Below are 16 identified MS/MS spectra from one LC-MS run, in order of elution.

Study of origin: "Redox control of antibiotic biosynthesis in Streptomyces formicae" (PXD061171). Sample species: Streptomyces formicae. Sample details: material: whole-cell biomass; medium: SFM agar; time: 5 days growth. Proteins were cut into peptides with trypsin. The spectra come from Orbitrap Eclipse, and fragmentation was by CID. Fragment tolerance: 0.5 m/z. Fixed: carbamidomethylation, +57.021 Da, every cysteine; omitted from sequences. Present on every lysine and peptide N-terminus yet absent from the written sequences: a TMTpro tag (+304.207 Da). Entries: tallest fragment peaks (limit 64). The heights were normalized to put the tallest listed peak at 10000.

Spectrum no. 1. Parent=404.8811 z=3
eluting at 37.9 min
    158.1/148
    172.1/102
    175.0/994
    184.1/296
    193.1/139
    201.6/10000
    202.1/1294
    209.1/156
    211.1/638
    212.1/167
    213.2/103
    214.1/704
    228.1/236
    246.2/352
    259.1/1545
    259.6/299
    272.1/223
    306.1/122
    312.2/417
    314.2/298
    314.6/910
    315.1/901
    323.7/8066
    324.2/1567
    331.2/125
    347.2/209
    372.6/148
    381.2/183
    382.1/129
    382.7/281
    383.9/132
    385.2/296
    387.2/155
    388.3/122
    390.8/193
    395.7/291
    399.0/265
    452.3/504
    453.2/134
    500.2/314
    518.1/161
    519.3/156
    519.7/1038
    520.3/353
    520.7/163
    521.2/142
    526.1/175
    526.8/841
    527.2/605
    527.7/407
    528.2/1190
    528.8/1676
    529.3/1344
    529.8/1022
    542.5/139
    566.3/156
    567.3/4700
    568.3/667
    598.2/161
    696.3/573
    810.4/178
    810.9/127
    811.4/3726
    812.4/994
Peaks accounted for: y1 (175.0), y3^2+ (201.6), y4^2+ (259.1), y5^2+ (323.7), b1 (452.3), b2 (567.3), b3 (696.3), b4 (811.4), b6^2+ (519.7), y2-NH3 (314.2), y3-NH3 (385.2), y4-NH3 (500.2), y5-H2O^2+ (314.6), b1 13C (453.2), b2 13C (568.3), b4 13C (812.4)
Possible peptides:
1) FDEDARR (99%)
Molecular formula: C45[13C]7H82N14[15N]2O17
Calculated monoisotopic mass: 1211.6219 Da
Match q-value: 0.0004
Observed mass: 1211.621 Da
Stretches of unproven order: A5-R6

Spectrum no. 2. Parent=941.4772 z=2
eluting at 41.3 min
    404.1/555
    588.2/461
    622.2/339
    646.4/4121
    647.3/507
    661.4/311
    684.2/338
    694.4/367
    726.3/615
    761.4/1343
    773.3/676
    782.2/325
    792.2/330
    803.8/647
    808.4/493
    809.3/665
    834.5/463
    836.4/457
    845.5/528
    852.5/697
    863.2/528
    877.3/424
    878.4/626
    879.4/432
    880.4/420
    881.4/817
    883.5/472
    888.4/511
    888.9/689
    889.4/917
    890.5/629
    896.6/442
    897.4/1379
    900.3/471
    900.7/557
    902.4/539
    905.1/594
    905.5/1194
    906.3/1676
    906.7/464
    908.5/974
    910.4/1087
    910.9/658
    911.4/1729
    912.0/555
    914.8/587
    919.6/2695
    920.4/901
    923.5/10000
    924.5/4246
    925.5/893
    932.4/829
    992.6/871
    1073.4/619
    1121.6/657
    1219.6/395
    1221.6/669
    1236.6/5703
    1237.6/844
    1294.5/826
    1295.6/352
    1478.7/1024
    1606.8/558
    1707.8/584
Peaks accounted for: y3 (404.1), y5 (646.4), y6 (761.4), y10 (1221.6), b3 (661.4), b6 (992.6), b7 (1121.6), b8 (1236.6), b10 (1478.7), b11 (1606.8), b12 (1707.8), b5-H2O (845.5), b8-NH3 (1219.6), parent-H2O^2+ (932.4), y5 13C (647.3), b8 13C (1237.6)
Possible peptides:
1) ARETTEEDLEQTR (99%)
Molecular formula: C70[13C]7H129N21[15N]2O31
Calculated monoisotopic mass: 1880.9400 Da
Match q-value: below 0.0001
Protein: site-specific DNA-methyltransferase (adenine-specific) (KY5_6035, A0A291QHY2)
Species: Streptomyces formicae
Observed mass: 1880.940 Da
Stretches of unproven order: A1-E3, T4-E6, L9-E10

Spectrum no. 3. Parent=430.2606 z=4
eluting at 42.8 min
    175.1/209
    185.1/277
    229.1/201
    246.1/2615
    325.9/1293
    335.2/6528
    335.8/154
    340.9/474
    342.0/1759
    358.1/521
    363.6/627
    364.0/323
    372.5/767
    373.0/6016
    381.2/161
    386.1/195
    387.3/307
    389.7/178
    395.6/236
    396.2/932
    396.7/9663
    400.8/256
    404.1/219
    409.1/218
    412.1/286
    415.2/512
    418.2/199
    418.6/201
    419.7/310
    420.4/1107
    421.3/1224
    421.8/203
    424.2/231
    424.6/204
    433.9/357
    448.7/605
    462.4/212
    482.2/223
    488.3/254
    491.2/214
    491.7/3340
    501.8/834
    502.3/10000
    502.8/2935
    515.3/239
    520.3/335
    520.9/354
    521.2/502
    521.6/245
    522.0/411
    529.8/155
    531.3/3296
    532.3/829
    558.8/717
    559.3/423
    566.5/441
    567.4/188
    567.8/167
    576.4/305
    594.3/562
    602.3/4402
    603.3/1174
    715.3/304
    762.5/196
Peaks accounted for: y1 (175.1), y2 (246.1), y5 (531.3), y6 (602.3), y7 (715.3), b3^2+ (502.3), b5^3+ (396.7), y9^2+ or b8^3+ (491.7), y5 13C (532.3), y6 13C (603.3)
Possible peptides:
1) KEHIAVGEAR (99%)
Molecular formula: C63[13C]14H130N18[15N]4O21
Calculated monoisotopic mass: 1717.0132 Da
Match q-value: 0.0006
Protein: Small ribosomal subunit protein uS2 (rpsB, A0A291QG86)
Species: Streptomyces formicae
Observed mass: 1717.013 Da
Stretches of unproven order: K1-H3, V6-E8

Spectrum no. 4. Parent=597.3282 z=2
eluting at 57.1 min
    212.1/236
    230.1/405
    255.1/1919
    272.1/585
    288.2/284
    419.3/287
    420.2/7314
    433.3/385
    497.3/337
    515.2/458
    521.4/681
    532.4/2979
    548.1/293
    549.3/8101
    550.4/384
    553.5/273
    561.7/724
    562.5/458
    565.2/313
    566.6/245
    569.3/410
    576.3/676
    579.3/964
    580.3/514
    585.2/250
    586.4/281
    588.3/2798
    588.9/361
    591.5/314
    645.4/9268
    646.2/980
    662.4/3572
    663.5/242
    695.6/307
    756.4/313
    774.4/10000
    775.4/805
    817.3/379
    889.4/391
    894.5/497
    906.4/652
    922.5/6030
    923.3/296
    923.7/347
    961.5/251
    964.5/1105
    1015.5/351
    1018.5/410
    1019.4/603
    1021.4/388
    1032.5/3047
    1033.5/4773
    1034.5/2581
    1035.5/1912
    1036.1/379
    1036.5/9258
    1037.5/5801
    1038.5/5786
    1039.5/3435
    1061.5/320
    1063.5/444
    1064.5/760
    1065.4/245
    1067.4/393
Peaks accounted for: y2 (272.1), y4 (532.4), y5 (645.4), y6 (774.4), b1 (420.2), b2 (549.3), b3 (662.4), b5 (922.5), b6 (1019.4), y2-NH3 (255.1), y6-H2O (756.4), a2 (521.4), a5 (894.5), parent-H2O^2+ (588.3), b2 13C (550.4), y5 13C (646.2), b3 13C (663.5), y6 13C (775.4)
Possible peptides:
1) DELPYPR (99%)
Molecular formula: C48[13C]7H85N11[15N]2O16
Calculated monoisotopic mass: 1192.6413 Da
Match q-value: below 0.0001
Protein: Putative exported protease (KY5_7658, A0A291QME0)
Species: Streptomyces formicae
Observed mass: 1192.642 Da
Stretches of unproven order: P4-Y5

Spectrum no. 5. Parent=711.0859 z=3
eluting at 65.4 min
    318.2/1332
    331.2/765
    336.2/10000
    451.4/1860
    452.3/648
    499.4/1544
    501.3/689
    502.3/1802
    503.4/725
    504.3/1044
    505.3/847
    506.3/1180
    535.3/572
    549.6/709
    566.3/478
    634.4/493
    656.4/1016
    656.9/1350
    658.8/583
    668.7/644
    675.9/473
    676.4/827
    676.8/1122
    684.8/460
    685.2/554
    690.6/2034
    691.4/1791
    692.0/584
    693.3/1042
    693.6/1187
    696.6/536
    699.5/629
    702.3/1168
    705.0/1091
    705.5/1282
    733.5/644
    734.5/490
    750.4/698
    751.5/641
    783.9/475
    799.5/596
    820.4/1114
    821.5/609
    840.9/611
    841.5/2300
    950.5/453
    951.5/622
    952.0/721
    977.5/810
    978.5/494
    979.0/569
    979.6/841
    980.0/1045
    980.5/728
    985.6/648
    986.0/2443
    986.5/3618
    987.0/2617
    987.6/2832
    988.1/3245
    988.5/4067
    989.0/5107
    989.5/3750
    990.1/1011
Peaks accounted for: y1 (451.4), y2 (566.3), y6^2+ (656.9), b2 (535.3), b3 (634.4), b5 (820.4), b5 13C (821.5)
Possible peptides:
1) DDVADTIVKDK (90%)
Molecular formula: C75[13C]21H162N16[15N]6O30
Calculated monoisotopic mass: 2130.2354 Da
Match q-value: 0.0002
Protein: L-arabinose-binding periplasmic protein AraF (KY5_6183, A0A291QHL6)
Species: Streptomyces formicae
Observed mass: 2130.236 Da
Stretches of unproven order: D1-D2, A4-D5, T6-K9

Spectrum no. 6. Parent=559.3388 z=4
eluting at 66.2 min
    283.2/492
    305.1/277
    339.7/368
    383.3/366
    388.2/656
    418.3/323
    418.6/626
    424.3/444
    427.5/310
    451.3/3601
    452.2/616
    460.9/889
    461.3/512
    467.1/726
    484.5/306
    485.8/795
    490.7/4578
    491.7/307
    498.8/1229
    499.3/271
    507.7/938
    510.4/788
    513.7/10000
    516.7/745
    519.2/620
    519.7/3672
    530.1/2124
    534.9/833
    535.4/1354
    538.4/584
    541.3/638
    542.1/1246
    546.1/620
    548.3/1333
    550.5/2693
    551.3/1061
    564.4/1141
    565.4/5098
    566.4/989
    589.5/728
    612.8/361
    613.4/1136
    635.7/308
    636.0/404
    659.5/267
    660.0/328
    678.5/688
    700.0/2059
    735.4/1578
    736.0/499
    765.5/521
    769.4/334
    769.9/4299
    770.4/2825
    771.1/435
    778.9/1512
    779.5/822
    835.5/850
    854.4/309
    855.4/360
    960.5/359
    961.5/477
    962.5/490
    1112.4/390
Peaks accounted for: y1 (451.3), y2 (565.4), y3 (678.5), y4 (765.5), b6^2+ (636.0), b7^2+ (700.0), b8^2+ (735.4), b9^2+ (778.9), b10^2+ (835.5), y2-NH3 (548.3), b9-H2O^2+ (769.9), y1 13C (452.2), y2 13C (566.4)
Possible peptides:
1) KLFDGTQASLNK (99%)
Molecular formula: C82[13C]21H171N19[15N]6O28
Calculated monoisotopic mass: 2233.3252 Da
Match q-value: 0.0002
Protein: Glycosyl hydrolase (KY5_7052c, A0A291QJS6)
Species: Streptomyces formicae
Observed mass: 2233.326 Da
Stretches of unproven order: K1-T6

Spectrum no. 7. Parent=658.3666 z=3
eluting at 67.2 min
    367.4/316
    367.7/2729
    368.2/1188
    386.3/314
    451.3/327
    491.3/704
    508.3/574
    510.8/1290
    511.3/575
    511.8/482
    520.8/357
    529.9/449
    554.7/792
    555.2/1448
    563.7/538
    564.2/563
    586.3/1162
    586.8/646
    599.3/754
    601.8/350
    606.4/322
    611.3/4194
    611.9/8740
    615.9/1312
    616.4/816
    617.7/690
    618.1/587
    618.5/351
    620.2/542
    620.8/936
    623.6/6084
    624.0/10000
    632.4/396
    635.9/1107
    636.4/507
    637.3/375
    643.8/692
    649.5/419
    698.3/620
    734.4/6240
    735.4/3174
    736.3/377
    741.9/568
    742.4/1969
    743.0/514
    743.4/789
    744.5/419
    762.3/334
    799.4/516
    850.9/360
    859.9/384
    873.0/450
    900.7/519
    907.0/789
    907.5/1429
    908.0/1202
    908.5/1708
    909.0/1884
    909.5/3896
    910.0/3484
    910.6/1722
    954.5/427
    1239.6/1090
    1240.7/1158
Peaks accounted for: y1 (451.3), y2 (508.3), y4 (734.4), y4^2+ (367.7), y13^2+ (799.4), b10 (1239.6), b10^2+ (620.8), y2-NH3 (491.3), y10-H2O^2+ (615.9), b7-H2O (908.5), b10-H2O^2+ (611.3), b9-H2O^2+ or b9-NH3^2+ (555.2), y4 13C (735.4)
Possible peptides:
1) AYGEGGSLSLPEGK (90%)
Molecular formula: C75[13C]14H143N17[15N]4O28
Calculated monoisotopic mass: 1972.0763 Da
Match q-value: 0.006
Protein: Aldehyde dehydrogenase, PaaZ (KY5_4116c, A0A291QCD0)
Species: Streptomyces formicae
Observed mass: 1972.078 Da
Stretches of unproven order: Y2-L10, P11-E12

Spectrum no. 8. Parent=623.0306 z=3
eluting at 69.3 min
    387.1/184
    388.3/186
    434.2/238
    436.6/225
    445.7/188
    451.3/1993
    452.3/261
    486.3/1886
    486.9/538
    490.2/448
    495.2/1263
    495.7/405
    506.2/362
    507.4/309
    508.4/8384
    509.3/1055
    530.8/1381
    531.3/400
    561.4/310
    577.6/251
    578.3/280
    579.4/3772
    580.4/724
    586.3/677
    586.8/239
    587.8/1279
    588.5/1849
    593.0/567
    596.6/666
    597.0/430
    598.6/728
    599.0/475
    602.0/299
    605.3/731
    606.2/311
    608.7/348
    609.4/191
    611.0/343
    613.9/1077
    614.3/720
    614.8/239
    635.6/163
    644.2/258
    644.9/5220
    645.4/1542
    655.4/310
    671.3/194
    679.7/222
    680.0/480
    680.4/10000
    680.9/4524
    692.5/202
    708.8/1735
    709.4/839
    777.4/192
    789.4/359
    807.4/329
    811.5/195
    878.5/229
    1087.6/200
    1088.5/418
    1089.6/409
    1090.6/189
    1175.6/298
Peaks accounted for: y1 (451.3), y2 (508.4), y3 (579.4), y4 (692.5), y5 (807.4), y6 (878.5), b8^2+ (495.2), b10 (1175.6), b10^2+ (588.5), b11^2+ (644.9), b12^2+ (680.4), b13^2+ (708.8), y1-NH3 (434.2), y3-H2O (561.4), b8-H2O^2+ (486.3), b9^2+ or y8-H2O^2+ (530.8), y1 13C (452.3), y2 13C (509.3), y3 13C (580.4)
Possible peptides:
1) AAVDGATVADIAGK (99%)
Molecular formula: C69[13C]14H141N17[15N]4O26
Calculated monoisotopic mass: 1866.0708 Da
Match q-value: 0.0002
Protein: Putative two-component system response regulator (KY5_2370, A0A291Q762)
Species: Streptomyces formicae
Observed mass: 1866.070 Da
Stretches of unproven order: A1-V8

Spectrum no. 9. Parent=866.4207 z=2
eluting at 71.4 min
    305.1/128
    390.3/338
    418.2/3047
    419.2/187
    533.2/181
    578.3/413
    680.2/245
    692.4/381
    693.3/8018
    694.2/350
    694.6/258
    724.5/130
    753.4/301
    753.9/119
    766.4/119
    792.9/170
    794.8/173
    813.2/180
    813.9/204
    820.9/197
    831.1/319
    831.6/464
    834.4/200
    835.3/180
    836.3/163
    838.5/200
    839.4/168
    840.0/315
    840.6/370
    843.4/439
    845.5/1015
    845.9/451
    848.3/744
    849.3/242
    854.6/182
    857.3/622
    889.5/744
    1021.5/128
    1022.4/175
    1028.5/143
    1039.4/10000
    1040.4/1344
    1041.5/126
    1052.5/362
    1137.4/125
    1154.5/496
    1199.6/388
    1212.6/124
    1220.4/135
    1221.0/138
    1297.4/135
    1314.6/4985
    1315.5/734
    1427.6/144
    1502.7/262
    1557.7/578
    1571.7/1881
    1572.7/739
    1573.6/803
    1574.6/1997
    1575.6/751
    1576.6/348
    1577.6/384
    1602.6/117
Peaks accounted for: y4 (418.2), y5 (533.2), y6 (680.2), y7 (843.4), y9 (1039.4), y10 (1154.5), b2 (578.3), b3 (693.3), b5 (889.5), b6 (1052.5), b7 (1199.6), b11 (1557.7), a1 (390.3), y11 or b8 (1314.6), parent-H2O^2+ (857.3), y4 13C (419.2), b3 13C (694.2), y9 13C (1040.4)
Possible peptides:
1) LCDPVYFDGGER (99%)
Molecular formula: C70[13C]7H115N17[15N]2O24S
Calculated monoisotopic mass: 1730.8259 Da
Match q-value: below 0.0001
Observed mass: 1730.827 Da
Stretches of unproven order: L1-C2, P4-V5, G9-E11

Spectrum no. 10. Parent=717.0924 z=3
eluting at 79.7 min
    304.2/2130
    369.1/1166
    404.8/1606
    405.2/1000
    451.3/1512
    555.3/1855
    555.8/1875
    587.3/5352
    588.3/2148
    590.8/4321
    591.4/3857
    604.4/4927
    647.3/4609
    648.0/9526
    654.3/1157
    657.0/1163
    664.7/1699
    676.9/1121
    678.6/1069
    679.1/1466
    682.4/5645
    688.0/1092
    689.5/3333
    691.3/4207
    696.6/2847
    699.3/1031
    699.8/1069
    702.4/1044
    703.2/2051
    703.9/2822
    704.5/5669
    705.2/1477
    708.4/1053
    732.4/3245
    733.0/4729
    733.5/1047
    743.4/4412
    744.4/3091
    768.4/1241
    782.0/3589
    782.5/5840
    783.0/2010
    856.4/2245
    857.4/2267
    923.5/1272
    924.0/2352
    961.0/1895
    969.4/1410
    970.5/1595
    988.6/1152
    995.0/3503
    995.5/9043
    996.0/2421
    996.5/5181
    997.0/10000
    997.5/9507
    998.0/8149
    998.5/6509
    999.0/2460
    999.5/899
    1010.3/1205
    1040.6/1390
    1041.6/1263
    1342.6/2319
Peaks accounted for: y2 (304.2), y5 (587.3), y7 (743.4), y8 (856.4), y9 (969.4), y10 (1040.6), b2^2+ (404.8), b5^2+ (555.3), b6^2+ (590.8), b7^2+ (647.3), b8^2+ (703.9), b9^2+ (733.0), b10^2+ (782.5), b13^2+ (924.0), y5 13C (588.3)
Possible peptides:
1) KAPGFALLGVPGEER (99%)
Molecular formula: C86[13C]14H163N21[15N]4O26
Calculated monoisotopic mass: 2148.2552 Da
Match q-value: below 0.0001
Protein: GTPase Obg (obg, A0A291Q7Q6)
Species: Streptomyces formicae
Observed mass: 2148.255 Da
Stretches of unproven order: K1-A2, P3-F5, P11-E13, E14-R15

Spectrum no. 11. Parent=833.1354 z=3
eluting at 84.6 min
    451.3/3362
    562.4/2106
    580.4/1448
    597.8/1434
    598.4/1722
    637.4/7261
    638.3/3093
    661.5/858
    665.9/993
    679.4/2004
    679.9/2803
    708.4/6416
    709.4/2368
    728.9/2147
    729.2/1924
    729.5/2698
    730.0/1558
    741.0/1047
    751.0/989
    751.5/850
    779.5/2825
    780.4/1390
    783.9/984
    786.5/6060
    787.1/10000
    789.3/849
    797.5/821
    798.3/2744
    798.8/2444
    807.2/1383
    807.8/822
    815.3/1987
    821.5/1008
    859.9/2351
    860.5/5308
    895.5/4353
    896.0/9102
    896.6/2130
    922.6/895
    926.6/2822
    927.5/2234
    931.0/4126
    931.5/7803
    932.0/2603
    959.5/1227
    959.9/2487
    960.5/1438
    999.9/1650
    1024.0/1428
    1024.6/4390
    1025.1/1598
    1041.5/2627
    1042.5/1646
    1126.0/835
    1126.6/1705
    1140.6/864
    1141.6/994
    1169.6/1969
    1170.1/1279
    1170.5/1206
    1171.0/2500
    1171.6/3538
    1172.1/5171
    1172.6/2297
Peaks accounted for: y1 (451.3), y2 (580.4), y3 (637.4), y4 (708.4), y5 (779.5), y6 (926.6), y7 (1041.5), y8 (1140.6), b5^2+ (597.8), b7^2+ (728.9), b8^2+ (786.5), b9^2+ (859.9), b10^2+ (895.5), b11^2+ (931.5), b12^2+ (959.5), b13^2+ (1024.0), y3 13C (638.3), y4 13C (709.4), y5 13C (780.4), y7 13C (1042.5)
Possible peptides:
1) KWAEAYVDFAAGEK (99%)
Molecular formula: C98[13C]21H180N20[15N]6O31
Calculated monoisotopic mass: 2496.3834 Da
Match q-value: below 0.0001
Protein: Fumarate/succinate/L-aspartate dehydrogenase (KY5_1540c, A0A291Q4V1)
Species: Streptomyces formicae
Observed mass: 2496.384 Da
Stretches of unproven order: K1-A5

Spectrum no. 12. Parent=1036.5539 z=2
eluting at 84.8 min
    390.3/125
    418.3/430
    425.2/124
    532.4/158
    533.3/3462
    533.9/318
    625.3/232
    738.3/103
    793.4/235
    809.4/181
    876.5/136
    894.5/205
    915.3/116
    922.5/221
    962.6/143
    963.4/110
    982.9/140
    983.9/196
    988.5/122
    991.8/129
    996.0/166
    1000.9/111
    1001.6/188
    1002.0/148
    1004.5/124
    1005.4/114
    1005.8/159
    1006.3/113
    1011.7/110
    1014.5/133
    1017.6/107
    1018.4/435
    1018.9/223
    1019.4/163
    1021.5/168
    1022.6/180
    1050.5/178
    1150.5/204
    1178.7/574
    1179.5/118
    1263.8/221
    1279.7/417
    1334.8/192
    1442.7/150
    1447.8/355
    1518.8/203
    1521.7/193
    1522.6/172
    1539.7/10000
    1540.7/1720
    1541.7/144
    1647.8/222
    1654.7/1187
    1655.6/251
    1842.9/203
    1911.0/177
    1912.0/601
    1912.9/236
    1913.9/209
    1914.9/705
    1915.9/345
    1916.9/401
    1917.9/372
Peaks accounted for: y3 (425.2), y5 (625.3), y6 (738.3), y7 (809.4), y8 (922.5), y11 (1178.7), y12 (1279.7), y14 (1539.7), y15 (1654.7), b1 (418.3), b2 (533.3), b4 (793.4), b5 (894.5), b8 (1150.5), b9 (1263.8), b11 (1447.8), b12 (1518.8), b13 (1647.8), y11 13C (1179.5), y14 13C (1540.7), y15 13C (1655.6)
Possible peptides:
1) LDPYTGAQLALAESYR (99%)
Molecular formula: C87[13C]7H147N21[15N]2O29
Calculated monoisotopic mass: 2071.0911 Da
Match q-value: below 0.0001
Protein: Phosphoribosylformylglycinamidine synthase subunit PurL (purL, A0A291QBA2)
Species: Streptomyces formicae
Observed mass: 2071.093 Da
Stretches of unproven order: P3-Y4, G6-Q8, S14-R16

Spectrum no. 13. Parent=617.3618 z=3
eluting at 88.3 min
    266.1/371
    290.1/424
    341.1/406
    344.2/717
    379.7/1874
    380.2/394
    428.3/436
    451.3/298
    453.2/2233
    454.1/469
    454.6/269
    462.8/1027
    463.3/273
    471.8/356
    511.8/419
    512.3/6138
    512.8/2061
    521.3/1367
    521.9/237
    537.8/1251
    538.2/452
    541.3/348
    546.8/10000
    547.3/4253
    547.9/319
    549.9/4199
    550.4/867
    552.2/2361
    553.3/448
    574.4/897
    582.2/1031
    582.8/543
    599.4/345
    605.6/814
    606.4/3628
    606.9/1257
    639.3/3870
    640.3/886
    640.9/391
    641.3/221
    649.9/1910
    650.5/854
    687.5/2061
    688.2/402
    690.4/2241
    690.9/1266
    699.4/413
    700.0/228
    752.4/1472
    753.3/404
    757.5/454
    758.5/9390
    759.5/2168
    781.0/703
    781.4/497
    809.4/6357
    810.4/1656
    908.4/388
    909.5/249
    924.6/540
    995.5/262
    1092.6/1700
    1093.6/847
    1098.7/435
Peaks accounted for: y2 (290.1), y3 (453.2), y4 (552.2), y5 (639.3), y6 (752.4), y7 (809.4), y8 (908.4), y9 (995.5), y10 (1092.6), y10^2+ (546.8), y11^2+ (582.2), b3 (574.4), b4 (687.5), b5 (758.5), b7^2+ (471.8), b8^2+ (521.3), b9 (1098.7), b9^2+ (549.9), b10^2+ (606.4), b11^2+ (649.9), b12^2+ (699.4), b13^2+ (781.0), y10-H2O^2+ (537.8), b7-H2O (924.6), b7-H2O^2+ (462.8), b8-H2O^2+ (512.3), b11-H2O^2+ (640.9), b12-H2O^2+ (690.4), y3 13C (454.1), y4 13C (553.3), y5 13C (640.3), y6 13C (753.3), b5 13C (759.5), y7 13C (810.4), y8 13C (909.5), y10 13C (1093.6)
Possible peptides:
1) VLGLAPSVGISVYDR (99%)
Molecular formula: C78[13C]7H141N19[15N]2O24
Calculated monoisotopic mass: 1849.0634 Da
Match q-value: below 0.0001
Protein: Desferrioxamine E transporter (KY5_2920, A0A291Q8Q3)
Species: Streptomyces formicae
Observed mass: 1849.064 Da
Stretches of unproven order: V1-G3, D14-R15

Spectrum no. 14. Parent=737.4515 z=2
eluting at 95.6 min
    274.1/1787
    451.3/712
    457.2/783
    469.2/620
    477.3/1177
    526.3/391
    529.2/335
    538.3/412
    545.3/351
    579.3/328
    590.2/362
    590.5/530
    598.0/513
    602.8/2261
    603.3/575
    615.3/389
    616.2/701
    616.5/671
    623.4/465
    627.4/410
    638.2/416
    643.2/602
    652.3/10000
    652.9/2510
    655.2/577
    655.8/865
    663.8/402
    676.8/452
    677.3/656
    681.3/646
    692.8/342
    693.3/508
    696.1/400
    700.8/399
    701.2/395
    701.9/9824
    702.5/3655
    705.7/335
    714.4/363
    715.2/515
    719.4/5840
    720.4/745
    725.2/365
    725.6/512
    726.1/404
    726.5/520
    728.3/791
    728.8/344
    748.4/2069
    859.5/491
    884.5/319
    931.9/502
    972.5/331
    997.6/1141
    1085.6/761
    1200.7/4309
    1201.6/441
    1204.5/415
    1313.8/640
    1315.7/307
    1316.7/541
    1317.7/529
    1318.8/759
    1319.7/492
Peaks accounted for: y2 (274.1), y5 (615.3), y6 (714.4), y8 (884.5), y9 (997.6), b2 (477.3), b6 (859.5), b7 (972.5), b8 (1085.6), b9 (1200.7), b9 13C (1201.6)
Possible peptides:
1) GDIGLVLLDVR (90%)
Molecular formula: C60[13C]7H117N15[15N]2O19
Calculated monoisotopic mass: 1472.8887 Da
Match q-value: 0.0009
Protein: Two-component system response regulator (KY5_0976c, A0A291Q3F0)
Species: Streptomyces formicae
Observed mass: 1472.888 Da
Stretches of unproven order: G1-D2, G4-L5, V10-R11

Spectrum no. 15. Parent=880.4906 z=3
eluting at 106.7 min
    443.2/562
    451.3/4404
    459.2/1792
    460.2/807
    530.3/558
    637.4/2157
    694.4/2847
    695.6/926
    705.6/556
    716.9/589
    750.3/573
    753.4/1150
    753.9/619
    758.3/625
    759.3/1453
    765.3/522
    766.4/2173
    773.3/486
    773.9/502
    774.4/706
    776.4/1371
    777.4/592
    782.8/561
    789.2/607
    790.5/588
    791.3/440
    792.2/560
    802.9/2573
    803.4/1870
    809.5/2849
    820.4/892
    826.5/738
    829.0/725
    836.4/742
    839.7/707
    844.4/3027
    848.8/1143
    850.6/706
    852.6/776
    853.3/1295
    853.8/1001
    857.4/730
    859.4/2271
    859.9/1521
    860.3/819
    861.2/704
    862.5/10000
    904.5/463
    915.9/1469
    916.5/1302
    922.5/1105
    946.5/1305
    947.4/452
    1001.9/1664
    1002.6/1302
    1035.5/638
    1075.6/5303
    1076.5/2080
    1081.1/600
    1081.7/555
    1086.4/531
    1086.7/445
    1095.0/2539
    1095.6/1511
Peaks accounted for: y1 (451.3), y2 (637.4), y3 (694.4), y4 (809.5), y5 (922.5), b5 (776.4), b7 (946.5), b8 (1075.6), b12^2+ (753.4), b13^2+ (802.9), b14^2+ (859.4), b15^2+ (915.9), b17^2+ (1001.9), b18^2+ (1095.0), y3 13C (695.6), b5 13C (777.4), b7 13C (947.4), b8 13C (1076.5)
Possible peptides:
1) DTLAAVAEPADFVLLDGWK (99%)
Molecular formula: C110[13C]14H193N23[15N]4O35
Calculated monoisotopic mass: 2638.4503 Da
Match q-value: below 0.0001
Protein: O-methyltransferase (KY5_7513c, A0A291QLE1)
Species: Streptomyces formicae
Observed mass: 2638.450 Da
Stretches of unproven order: D1-A5, V6-A7, P9-F12

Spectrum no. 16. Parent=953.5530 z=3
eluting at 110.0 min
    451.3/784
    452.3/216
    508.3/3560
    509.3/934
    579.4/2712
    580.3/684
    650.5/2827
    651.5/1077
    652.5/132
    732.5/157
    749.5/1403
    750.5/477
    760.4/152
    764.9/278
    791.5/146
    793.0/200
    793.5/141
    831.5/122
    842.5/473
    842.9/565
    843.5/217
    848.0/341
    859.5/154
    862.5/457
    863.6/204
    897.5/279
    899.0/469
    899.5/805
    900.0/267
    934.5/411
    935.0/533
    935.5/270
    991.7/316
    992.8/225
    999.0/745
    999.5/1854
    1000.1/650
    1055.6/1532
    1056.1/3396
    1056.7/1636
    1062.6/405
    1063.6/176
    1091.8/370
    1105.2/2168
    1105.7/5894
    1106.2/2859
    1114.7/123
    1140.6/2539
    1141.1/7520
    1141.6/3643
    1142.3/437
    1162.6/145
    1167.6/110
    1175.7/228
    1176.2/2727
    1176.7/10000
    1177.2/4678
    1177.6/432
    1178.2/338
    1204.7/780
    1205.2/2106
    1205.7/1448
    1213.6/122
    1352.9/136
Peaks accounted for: y1 (451.3), y2 (508.3), y3 (579.4), y4 (650.5), y5 (749.5), y6 (862.5), y7 (991.7), y8 (1062.6), y9 (1175.7), b4 (760.4), b12^2+ (793.0), b14^2+ (899.5), b15^2+ (934.5), b17^2+ (1055.6), b18^2+ (1105.2), b19^2+ (1141.1), b20^2+ (1176.7), b21^2+ (1204.7), y1 13C (452.3), y2 13C (509.3), y3 13C (580.3), y4 13C (651.5), y5 13C (750.5), y6 13C (863.6), y7 13C (992.8), y8 13C (1063.6)
Possible peptides:
1) RSPDVPIEETVGVLAELVAAGK (99%)
Molecular formula: C115[13C]14H218N28[15N]4O39
Calculated monoisotopic mass: 2857.6410 Da
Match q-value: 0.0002
Protein: Aldo-keto reductase (KY5_2459c, A0A291Q7M1)
Species: Streptomyces formicae
Observed mass: 2857.637 Da
Stretches of unproven order: R1-D4, V5-G12